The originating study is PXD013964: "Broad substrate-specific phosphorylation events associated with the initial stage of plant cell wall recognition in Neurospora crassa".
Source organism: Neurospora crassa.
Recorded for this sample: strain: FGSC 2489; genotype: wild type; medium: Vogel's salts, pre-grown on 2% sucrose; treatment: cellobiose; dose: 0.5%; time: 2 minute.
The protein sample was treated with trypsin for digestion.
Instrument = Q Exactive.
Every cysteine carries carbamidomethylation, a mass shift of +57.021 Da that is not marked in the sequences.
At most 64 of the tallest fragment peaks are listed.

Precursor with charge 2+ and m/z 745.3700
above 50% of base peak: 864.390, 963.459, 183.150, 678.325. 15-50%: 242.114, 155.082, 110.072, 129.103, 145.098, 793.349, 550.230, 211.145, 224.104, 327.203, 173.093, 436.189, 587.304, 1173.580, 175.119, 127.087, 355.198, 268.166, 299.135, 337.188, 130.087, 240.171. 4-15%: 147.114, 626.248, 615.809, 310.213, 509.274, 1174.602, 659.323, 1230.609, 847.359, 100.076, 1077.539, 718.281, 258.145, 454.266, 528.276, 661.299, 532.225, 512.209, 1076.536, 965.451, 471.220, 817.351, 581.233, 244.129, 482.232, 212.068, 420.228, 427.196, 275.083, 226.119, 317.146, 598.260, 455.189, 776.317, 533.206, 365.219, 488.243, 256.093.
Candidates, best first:
1. ATSGPIVADKNCEK (0.99)
Elemental formula: C61H104N18O23S
Precursor mass error: +0.8 ppm
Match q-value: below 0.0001
Precursor neutral mass: 1488.725 Da
Residues whose order the peaks leave open: A1-T2, C12-E13
Assigned peaks: y7 864.39 | y8 963.46 | int. PI-CO 183.15 | y5 678.33 | b3-H2O 242.11 | b2-H2O 155.08 | y1-H2O 129.10 | a2 145.10 | y6 793.35 | y4 550.23 | int. PI 211.15 | b2 173.09 | y3 436.19 | y10++ 587.30 | y10 1173.58 | int. SGPI 355.20 | int. GPI 268.17 | b4-H2O 299.14 | y1-NH3 130.09 | y1 147.11 | y11++ 615.81 | int. PIV 310.21 | b6-H2O 509.27 | y12++ 659.32 | y11 1230.61 | y7-NH3 847.36 | y9 isotope 1077.54 | y2-H2O 258.15 | y5-NH3 661.30 | y4-H2O 532.23 | y9 1076.54 | int. DK 244.13 | y8++ 482.23 | int. NC 275.08 | b4 317.15 | y6-NH3 776.32 | y4-NH3 533.21